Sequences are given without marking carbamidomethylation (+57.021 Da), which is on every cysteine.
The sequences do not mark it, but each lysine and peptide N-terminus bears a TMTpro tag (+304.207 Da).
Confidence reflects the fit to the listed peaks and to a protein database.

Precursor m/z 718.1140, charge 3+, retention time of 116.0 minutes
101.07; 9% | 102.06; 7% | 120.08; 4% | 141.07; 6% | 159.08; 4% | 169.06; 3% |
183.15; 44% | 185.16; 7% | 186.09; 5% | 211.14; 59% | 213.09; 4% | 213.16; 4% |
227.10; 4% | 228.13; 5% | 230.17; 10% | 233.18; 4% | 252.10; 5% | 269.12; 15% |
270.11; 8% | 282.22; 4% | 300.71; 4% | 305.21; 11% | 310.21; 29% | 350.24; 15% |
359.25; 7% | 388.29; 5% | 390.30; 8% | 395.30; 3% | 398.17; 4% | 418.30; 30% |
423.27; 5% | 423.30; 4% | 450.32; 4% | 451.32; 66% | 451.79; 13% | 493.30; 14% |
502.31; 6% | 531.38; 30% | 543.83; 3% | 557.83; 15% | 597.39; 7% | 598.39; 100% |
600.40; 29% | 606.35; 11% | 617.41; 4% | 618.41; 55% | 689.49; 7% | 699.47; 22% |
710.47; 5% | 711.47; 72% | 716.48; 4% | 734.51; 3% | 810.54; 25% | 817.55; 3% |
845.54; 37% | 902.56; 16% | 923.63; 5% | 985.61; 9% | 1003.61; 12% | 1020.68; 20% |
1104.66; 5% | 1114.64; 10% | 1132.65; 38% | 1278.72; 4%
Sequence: ILSVQGTEPLVLFK
P(correct): 0.99
Other candidates: nothing close
Elemental formula: C89[13C]14H172N18[15N]4O26 | Explained intensity: 80% | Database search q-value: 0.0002 | Protein match: Nucleolar protein 11 (NOL11, Q9H8H0) | Organism: Homo sapiens | Measured neutral mass: 2151.320 Da | Residues whose order the peaks leave open: V4-Q5
Matched peaks: 101.07 = immonium Q, 102.06 = immonium E, 120.08 = immonium F, 141.07 = int GT-H2O, 159.08 = int GT, 183.15 = int PL-CO, 185.16 = int LV-CO, 186.09 = int QG, 211.14 = int PL, 213.16 = int LV, 227.10 = int EP, 228.13 = int VQ, 305.21 = cleaved tag, 310.21 = int PLV, 390.30 = a1, 418.30 = b1, 423.30 = int PLVL, 451.32 = y1, 531.38 = b2, 598.39 = y2, 600.40 = b3-H2O, 618.41 = b3, 699.47 = b4-H2O, 711.47 = y3, 810.54 = y4, 817.55 = a5, 845.54 = b5, 902.56 = b6, 923.63 = y5, 985.61 = b7-H2O, 1003.61 = b7, 1020.68 = y6, 1104.66 = a8, 1114.64 = b8-H2O, 1132.65 = b8

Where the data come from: Experimental condition: organism: Homo sapiens; influenza A virus; strain: A549; material: cells; fraction: F14. Proteins were cut into peptides with trypsin. The fragmentation method was HCD.